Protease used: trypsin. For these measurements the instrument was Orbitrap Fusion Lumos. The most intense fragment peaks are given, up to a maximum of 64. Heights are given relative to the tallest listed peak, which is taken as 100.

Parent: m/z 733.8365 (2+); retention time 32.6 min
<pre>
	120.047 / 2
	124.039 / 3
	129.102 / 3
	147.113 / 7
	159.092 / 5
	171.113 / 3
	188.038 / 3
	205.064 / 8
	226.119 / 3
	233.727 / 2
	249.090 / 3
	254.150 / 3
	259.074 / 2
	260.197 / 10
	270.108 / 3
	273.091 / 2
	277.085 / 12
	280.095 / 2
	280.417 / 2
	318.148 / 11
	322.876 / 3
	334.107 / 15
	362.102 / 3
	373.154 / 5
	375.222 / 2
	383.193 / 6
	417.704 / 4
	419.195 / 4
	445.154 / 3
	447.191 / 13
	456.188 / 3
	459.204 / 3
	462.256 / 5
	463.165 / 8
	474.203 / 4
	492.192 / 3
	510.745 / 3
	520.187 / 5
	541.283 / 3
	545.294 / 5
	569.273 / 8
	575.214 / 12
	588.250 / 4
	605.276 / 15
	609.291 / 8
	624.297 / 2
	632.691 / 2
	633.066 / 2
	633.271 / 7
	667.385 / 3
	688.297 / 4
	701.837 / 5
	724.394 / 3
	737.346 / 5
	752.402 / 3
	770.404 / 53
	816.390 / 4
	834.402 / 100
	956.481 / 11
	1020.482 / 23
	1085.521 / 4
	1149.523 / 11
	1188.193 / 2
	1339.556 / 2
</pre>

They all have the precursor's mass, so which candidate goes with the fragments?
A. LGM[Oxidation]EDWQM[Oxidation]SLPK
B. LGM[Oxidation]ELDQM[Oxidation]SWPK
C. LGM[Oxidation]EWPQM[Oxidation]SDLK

(C)
Per candidate, the matched b and y ions number 7 for A, 7 for B and 15 for C.

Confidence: very strong, 99%
Peaks accounted for:
129.102: y(1)-H2O
147.113: y(1)
159.092: imm(W)
171.113: b(2)
205.064: int(GM[Oxidation])
226.119: int(PQ)
249.090: int(M[Oxidation]E-CO)
254.150: b(3)-CH4SO
259.074: int(M[Oxidation]E-H2O)
260.197: y(2)
277.085: int(M[Oxidation]E)
318.148: b(3)
334.107: int(GM[Oxidation]E)
373.154: int(PQM[Oxidation])
375.222: y(3)
383.193: b(4)-CH4SO
417.704: y(7)^2
419.195: a(4)
445.154: int(M[Oxidation]EW-H2O)
447.191: b(4)
462.256: y(4)
463.165: int(M[Oxidation]EW)
510.745: y(8)^2
520.187: int(GM[Oxidation]EW)
545.294: y(5)-CH4SO
569.273: b(5)-CH4SO
575.214: int(PQM[Oxidation]SD)
605.276: a(5)
609.291: y(5)
633.271: b(5)
688.297: int(PQM[Oxidation]SDL)
701.837: prec-CH4SO^2
737.346: y(6)
770.404: y(7)-CH4SO
816.390: y(7)-H2O
834.402: y(7)
956.481: y(8)-CH4SO
1020.482: y(8)
1085.521: y(9)-CH4SO
1149.523: y(9)